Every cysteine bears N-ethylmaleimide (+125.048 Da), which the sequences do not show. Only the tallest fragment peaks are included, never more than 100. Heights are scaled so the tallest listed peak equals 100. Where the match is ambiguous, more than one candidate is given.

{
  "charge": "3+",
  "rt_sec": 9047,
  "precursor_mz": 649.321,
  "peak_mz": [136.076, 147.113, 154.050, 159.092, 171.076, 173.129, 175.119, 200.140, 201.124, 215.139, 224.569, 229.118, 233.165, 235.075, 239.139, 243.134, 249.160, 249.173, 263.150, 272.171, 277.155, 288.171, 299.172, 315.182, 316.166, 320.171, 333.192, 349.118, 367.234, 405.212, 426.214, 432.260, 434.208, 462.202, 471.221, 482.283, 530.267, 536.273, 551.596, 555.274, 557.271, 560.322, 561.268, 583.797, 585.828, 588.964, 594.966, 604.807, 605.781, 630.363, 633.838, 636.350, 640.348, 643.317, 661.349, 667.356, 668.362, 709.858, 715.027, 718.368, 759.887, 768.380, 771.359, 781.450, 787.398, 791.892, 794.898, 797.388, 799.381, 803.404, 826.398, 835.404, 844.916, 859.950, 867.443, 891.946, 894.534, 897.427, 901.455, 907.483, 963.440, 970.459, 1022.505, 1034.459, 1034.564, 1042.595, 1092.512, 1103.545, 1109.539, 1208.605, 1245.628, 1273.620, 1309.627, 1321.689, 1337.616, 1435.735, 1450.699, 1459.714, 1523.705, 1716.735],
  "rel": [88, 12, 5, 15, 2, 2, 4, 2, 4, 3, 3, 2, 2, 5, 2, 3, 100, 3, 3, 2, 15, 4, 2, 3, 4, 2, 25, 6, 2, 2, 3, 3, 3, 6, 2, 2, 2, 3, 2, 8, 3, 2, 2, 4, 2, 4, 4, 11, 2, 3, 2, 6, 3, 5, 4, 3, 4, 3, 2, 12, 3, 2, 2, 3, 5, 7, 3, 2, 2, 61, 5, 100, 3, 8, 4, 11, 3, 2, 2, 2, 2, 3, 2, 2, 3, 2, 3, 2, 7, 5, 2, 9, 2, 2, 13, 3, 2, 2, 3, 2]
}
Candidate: YISM(ox)NLVSDRDGFVWK
Probability correct: 0.99
Mods: oxidation on M4
Cleavages seen: 13 of 15
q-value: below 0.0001
Organism: Drosophila melanogaster
Observed mass: 1944.941 Da
Marked peaks:
| m/z | ion |
|---|---|
| 147.113 | y(1) |
| 333.192 | y(2) |
| 432.260 | y(3) |
| 636.350 | y(5) |
| 907.483 | y(7) |
| 1022.505 | y(8) |
| 1109.539 | y(9) |
| 555.274 | y(9)++ |
| 1208.605 | y(10) |
| 604.807 | y(10)++ |
| 1321.689 | y(11) |
| 661.349 | y(11)++ |
| 1435.735 | y(12) |
| 718.368 | y(12)++ |
| 791.892 | y(13)++ |
| 835.404 | y(14)++ |
| 557.271 | y(14)+++ |
| 891.946 | y(15)++ |
| 594.966 | y(15)+++ |
| 277.155 | b(2) |
| 315.182 | y(2)-H2O |
| 316.166 | y(2)-NH3 |
| 1092.512 | y(9)-NH3 |
| 709.858 | y(12)-NH3++ |
| 759.887 | y(13)-CH4SO++ |
| 803.404 | y(14)-CH4SO++ |
| 826.398 | y(14)-H2O++ |
| 859.950 | y(15)-CH4SO++ |
| 561.268 | b(5)-CH4SO |
| 1450.699 | b(13)-CH4SO |
| 249.160 | a(2) |
| 643.317 | p-H2O+++ |
| 173.129 | int IS-CO |
| 201.124 | int IS |
| 235.075 | int SM(ox) |
| 349.118 | int SM(ox)N |
| 462.202 | int ISM(ox)N |
| 136.076 | imm(Y) |
| 159.092 | imm(W) |

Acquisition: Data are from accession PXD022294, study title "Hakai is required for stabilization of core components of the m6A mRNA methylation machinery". Organism of origin: Drosophila melanogaster. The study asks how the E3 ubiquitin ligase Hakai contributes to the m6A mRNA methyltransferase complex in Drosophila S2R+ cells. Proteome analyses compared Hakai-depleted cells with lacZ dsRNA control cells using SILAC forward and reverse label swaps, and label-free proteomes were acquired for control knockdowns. Sample details: strain: S2R+; material: cells; genotype: control knockdown (lacZ dsRNA). The digesting enzyme was trypsin. The mass spectrometer used was Q Exactive Plus, with HCD as the fragmentation method.